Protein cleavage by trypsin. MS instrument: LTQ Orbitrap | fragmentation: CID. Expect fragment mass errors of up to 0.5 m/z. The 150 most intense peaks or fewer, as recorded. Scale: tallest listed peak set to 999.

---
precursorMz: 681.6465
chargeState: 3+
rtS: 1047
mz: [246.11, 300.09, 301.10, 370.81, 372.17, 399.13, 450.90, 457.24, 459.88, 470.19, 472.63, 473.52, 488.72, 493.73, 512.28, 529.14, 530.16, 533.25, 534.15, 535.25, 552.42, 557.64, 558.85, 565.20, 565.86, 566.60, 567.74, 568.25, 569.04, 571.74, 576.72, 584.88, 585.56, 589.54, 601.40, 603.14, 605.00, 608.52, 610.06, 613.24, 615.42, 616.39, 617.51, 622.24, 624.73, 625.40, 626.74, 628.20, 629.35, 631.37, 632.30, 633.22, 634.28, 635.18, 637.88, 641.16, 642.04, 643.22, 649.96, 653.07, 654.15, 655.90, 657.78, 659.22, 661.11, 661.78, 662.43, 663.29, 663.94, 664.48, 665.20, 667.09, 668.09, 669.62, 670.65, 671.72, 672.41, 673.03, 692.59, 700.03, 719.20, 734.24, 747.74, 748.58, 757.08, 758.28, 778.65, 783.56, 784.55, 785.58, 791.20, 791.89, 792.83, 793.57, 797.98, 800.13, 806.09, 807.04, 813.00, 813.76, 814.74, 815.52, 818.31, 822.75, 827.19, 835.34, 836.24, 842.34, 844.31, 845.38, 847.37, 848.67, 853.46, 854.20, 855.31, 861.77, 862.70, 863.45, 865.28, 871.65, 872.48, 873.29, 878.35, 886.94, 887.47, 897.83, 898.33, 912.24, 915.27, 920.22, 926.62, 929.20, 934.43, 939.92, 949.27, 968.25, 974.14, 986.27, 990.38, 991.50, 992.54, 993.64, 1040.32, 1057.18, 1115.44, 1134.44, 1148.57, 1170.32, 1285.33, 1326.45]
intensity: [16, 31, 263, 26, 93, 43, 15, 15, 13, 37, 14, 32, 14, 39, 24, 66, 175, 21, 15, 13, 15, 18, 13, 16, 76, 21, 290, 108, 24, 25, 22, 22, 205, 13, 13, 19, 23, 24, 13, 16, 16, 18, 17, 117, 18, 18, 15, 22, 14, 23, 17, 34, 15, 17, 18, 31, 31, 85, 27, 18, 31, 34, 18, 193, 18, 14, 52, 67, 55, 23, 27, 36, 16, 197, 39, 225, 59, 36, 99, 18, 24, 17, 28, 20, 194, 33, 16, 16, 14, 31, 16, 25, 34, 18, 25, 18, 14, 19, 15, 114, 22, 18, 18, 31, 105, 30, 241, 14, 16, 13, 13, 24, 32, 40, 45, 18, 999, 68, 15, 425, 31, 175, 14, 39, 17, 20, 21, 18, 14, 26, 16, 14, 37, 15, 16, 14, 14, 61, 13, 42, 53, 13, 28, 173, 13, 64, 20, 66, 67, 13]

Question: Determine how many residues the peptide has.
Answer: Peptide length = 20 residues.

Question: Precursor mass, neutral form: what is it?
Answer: With 1.00728 as the proton mass, (m/z − 1.00728) × 3 = 2041.918 Da.

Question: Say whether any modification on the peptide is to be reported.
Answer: None to report.

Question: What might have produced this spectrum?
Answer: NGQVADDDNQIDVEGTAPGK (high)

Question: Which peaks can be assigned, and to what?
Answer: 300.09 b3, 301.10 y3, 372.17 y4, 399.13 b4, 470.19 b5, 493.73 y10^2, 529.14 b10^2, 530.16 y6, 585.56 b11^2, 643.22 b12^2, 659.22 y7, 692.59 b13^2, 757.08 b14^2, 813.76 y16-H2O^2, 822.75 y16^2, 827.19 b16-H2O^2, 836.24 b16^2, 855.31 y9-H2O, 862.70 b17-H2O^2, 871.65 b17^2, 873.29 y9, 1040.32 b10-NH3, 1057.18 b10, 1170.32 b11, 1285.33 b12

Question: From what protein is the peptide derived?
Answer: Cell surface glycoprotein (csg, P0DME1, Halobacterium salinarum), residues 552 to 571.

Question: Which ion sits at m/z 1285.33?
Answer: The peak at m/z 1285.33 is the ion b12, which here means the first 12 residues (NGQVADDDNQID), charge 1+.